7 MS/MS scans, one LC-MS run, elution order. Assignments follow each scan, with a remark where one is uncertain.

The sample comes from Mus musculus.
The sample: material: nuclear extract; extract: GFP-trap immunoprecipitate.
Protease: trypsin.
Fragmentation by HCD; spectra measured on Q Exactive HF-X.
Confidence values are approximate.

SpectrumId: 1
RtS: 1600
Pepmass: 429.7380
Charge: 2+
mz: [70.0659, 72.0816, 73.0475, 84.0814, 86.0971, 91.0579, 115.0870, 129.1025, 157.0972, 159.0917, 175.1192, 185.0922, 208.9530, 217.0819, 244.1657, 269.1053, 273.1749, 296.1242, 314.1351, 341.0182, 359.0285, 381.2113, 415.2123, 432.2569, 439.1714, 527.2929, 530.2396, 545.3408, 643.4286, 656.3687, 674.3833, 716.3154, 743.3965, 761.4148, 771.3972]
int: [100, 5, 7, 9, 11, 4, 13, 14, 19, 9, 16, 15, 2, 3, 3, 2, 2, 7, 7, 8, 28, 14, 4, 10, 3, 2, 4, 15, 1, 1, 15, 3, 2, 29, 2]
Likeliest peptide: SPEIISGR
Probability: 0.65
Fragment annotation:
- immonium P, 70.07
- immonium L/I, 86.10
- a2, 157.10
- y1, 175.12
- b2, 185.09
- y5²⁺, 273.17
- b3-H2O, 296.12
- b3, 314.14
- y4, 432.26
- y5, 545.34
- y6-H2O, 656.37
- y6, 674.38

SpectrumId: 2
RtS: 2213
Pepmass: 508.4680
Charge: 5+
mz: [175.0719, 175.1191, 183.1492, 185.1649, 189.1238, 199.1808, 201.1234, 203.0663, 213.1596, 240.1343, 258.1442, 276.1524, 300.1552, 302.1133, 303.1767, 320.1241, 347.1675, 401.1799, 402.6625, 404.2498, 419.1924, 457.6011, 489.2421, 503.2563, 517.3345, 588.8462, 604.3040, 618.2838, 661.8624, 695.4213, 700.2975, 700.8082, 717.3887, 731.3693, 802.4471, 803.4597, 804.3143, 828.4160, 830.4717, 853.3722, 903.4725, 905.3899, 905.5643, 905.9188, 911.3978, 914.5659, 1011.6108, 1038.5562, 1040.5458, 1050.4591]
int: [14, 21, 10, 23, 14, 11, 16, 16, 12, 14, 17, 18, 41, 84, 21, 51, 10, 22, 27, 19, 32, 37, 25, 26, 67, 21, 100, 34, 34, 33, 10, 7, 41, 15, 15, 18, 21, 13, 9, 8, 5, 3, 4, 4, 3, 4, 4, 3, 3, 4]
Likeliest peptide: unassigned
Seems to contain ions of: SIQRPLPLEGEQR [z=3] - y1 175.12, b2 201.12, y2 303.18, y4 489.24, y5 618.28, b6 695.42, y6 731.37, y7 828.42, y9 1038.56

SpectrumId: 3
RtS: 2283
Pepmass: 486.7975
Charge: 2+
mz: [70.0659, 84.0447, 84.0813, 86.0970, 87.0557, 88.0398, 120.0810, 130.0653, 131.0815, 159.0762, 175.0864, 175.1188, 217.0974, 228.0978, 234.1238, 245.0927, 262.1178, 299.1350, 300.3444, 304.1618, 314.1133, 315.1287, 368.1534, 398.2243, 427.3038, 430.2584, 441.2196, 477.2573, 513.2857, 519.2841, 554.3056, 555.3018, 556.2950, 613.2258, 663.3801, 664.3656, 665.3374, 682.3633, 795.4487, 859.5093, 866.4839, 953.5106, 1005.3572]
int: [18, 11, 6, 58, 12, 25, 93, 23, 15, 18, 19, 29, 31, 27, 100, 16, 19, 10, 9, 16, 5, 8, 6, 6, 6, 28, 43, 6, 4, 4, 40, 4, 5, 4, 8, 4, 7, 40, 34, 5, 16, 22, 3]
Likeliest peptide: no reliable match
Seems to contain ions of: NFSSASALQIHER [z=3] - y1 175.12, b2 262.12, y2 304.16, y3 441.22, y4 554.31, y5 682.36, y6 795.45, y7 866.48, y8 953.51

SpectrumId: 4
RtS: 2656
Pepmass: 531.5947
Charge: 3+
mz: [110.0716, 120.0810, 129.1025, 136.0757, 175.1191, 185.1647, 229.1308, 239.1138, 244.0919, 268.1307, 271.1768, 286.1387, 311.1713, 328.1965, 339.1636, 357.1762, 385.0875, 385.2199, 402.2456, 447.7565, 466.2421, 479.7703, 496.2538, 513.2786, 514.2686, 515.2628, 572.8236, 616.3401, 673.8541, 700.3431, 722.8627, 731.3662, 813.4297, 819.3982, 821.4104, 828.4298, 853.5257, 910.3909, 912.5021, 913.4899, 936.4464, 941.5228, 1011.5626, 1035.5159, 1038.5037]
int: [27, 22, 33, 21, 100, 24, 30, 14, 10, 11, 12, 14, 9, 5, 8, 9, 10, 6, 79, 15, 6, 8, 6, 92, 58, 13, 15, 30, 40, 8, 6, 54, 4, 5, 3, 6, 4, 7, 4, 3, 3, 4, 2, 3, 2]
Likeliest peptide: MDDSSVLEATRVNR
Probability: 0.90
From protein: Isoform 2 of PALM2-AKAP2 fusion protein (Pakap, O54931-2)
Residues: 844-857
Organism: Mus musculus
Fragment annotation:
- y1, 175.12
- y8²⁺, 479.77
- y10²⁺, 572.82
- y11²⁺, 616.34
- y12²⁺, 673.85
- y13²⁺, 731.37
- y7-NH3, 828.43
- y8-NH3, 941.52

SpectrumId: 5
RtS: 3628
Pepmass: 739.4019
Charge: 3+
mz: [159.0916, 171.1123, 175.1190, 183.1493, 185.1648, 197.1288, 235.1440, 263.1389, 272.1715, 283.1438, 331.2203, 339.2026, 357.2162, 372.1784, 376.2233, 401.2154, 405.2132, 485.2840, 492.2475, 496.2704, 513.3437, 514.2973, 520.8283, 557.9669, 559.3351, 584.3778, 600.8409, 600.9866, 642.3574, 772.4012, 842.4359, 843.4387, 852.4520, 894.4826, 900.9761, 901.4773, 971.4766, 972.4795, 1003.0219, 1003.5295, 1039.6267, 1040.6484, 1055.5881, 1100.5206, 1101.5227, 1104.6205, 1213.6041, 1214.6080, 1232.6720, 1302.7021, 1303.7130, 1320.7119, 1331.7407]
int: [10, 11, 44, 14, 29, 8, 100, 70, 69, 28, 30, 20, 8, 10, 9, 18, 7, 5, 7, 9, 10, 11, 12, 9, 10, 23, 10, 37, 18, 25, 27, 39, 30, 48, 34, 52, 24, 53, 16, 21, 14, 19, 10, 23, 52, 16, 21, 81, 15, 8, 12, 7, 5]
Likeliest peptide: not identified
Seems to contain ions of: YVLEEAEQLEPR [z=2] - y1 175.12, b2 263.14, y2 272.17, b3 376.22, y3 401.22, y4 514.30, y5 642.36, y7 842.44, y8 971.48, y9 1100.52, y10 1213.60

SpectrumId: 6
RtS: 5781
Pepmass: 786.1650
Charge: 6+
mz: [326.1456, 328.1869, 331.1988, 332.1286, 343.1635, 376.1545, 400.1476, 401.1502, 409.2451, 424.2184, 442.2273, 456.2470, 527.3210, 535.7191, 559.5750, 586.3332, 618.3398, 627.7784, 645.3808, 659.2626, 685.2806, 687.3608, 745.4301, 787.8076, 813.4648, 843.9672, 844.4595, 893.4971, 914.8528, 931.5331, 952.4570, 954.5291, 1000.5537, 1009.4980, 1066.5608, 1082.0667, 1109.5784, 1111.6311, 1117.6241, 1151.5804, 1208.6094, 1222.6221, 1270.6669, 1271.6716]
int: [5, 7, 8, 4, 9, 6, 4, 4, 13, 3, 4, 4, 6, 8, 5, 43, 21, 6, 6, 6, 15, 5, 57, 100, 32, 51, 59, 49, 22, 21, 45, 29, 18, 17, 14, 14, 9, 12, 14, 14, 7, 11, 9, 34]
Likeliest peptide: unidentified

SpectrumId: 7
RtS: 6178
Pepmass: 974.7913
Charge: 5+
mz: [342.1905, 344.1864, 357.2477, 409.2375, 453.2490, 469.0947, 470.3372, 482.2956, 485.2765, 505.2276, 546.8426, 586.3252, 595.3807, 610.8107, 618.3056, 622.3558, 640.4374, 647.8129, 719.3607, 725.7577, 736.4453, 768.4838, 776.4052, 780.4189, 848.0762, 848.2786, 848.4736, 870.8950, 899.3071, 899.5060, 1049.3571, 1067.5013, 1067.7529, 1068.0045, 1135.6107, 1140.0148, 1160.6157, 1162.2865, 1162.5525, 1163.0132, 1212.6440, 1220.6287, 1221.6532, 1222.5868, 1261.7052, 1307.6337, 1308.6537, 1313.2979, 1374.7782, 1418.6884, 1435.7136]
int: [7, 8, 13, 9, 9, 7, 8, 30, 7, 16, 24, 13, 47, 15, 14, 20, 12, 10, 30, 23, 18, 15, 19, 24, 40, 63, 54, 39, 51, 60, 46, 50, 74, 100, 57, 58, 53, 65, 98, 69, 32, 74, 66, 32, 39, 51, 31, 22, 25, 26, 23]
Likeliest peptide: unidentified